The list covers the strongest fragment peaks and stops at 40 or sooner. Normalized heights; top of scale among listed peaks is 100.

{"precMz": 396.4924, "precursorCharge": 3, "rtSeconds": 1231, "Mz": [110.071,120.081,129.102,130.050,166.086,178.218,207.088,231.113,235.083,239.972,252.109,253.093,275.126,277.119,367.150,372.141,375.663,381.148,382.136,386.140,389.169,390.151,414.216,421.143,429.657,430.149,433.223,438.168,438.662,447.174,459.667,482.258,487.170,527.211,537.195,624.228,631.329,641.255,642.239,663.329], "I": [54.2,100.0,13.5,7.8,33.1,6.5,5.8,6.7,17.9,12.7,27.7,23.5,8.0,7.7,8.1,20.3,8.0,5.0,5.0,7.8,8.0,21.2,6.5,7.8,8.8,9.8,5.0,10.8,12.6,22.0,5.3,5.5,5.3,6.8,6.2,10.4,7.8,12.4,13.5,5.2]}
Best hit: NHHDHHDEF
Match confidence: 0.99
Modified residues: none
Elemental formula: C50H62N18O17
Monoisotopic mass: 1186.4540 Da
Error: +1.1 ppm
Intensity explained: 72%
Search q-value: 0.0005
Protein match: Protein BEX3 (BEX3, Q00994)
Position in protein: 99-107
Taxon: Homo sapiens
Measured neutral mass: 1186.455 Da
Residues the ladder does not order: N1-H2, D4-H5, H6-D7
Assignments:
* 166.086 = y1 +F
* 252.109 = b2 +NH
* 389.169 = b3 +H
* 641.255 = b5 +DH
* 447.174 = b7²⁺ +HD
* 277.119 = y2-H2O
* 235.083 = b2-NH3
* 372.141 = b3-NH3
* 487.170 = b4-NH3
* 624.228 = b5-NH3
* 381.148 = b6-NH3²⁺
* 438.168 = b7-H2O²⁺
* 438.662 = b7-NH3²⁺
* 253.093 = int. HD
* 275.126 = int. HH
* 382.136 = int. HDE
* 390.151 = int. HHD
* 527.211 = int. HHDH
* 110.071 = H immonium
* 120.081 = F immonium

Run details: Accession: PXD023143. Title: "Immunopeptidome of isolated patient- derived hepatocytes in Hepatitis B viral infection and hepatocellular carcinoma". Species sampled: Homo sapiens. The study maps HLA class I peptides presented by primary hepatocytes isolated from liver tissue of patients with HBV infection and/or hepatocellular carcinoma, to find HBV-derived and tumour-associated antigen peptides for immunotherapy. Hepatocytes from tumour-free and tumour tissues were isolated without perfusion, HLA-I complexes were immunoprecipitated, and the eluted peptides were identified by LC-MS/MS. Experimental condition: extract: HLA-I bound peptides (immunoprecipitation). Protease treatment was omitted before the peptides were measured. Recorded with HCD fragmentation (instrument: Orbitrap Fusion Lumos).